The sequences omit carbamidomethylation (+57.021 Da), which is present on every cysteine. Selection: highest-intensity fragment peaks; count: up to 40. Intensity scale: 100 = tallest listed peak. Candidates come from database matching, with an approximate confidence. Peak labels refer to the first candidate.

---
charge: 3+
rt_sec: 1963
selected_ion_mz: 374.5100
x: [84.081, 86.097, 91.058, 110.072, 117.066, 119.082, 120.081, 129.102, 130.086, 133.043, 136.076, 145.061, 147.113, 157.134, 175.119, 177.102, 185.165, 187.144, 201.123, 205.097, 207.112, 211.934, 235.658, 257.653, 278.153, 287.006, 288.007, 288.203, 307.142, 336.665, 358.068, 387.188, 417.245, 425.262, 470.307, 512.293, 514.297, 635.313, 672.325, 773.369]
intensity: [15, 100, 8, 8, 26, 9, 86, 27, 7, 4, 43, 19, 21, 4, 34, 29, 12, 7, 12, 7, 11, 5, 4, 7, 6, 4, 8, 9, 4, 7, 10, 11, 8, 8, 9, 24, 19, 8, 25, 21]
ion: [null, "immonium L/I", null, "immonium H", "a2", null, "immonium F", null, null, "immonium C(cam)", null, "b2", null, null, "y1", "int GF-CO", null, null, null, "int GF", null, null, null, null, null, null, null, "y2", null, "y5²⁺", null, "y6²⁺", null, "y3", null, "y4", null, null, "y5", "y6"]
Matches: {"SGGFTCSHLR": "very strong"}
Matched intensity: 61% | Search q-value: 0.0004 | Precursor neutral mass: 1120.508 Da

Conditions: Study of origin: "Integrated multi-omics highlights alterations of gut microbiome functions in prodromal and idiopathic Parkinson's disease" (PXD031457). Sample details: organism: human gut metagenome; material: feces. The digest was prepared with trypsin. Instrument: Q Exactive HF.